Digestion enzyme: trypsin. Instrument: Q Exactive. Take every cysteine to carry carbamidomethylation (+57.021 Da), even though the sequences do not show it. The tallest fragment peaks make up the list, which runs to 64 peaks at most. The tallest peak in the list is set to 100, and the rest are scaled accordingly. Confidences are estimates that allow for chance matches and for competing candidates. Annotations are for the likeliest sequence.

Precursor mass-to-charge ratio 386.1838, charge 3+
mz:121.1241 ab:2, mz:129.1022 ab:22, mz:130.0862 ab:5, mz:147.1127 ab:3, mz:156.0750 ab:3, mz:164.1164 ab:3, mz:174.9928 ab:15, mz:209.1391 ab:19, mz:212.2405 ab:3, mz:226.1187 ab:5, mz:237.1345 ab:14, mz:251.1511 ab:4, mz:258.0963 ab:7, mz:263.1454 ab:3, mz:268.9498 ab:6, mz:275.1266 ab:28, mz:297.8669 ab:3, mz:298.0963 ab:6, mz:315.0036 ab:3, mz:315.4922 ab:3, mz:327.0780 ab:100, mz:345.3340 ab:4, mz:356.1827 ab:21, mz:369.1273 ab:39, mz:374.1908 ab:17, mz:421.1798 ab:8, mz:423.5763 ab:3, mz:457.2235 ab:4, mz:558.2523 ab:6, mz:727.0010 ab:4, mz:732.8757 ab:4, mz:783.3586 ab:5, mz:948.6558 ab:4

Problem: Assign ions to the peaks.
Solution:
147.1127	y1 +K
421.1798	y3 +CN
558.2523	y4 +H
783.3586	y6 +PQ
275.1266	b2 +HH
374.1908	b3 +V
129.1022	y1-H2O
130.0862	y1-NH3
356.1827	b3-H2O

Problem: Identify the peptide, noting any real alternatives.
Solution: HHVPQHCNK (99%)

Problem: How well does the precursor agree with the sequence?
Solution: With a calculated m/z of 386.1858, the error comes to -5.2 ppm.

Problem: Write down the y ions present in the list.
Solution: y1, y3, y4 and y6.

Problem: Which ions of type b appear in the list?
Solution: b2 and b3.

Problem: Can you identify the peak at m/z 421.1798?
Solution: m/z 421.1798 corresponds to y3, i.e. the last 3 residues (CNK), charge 1+.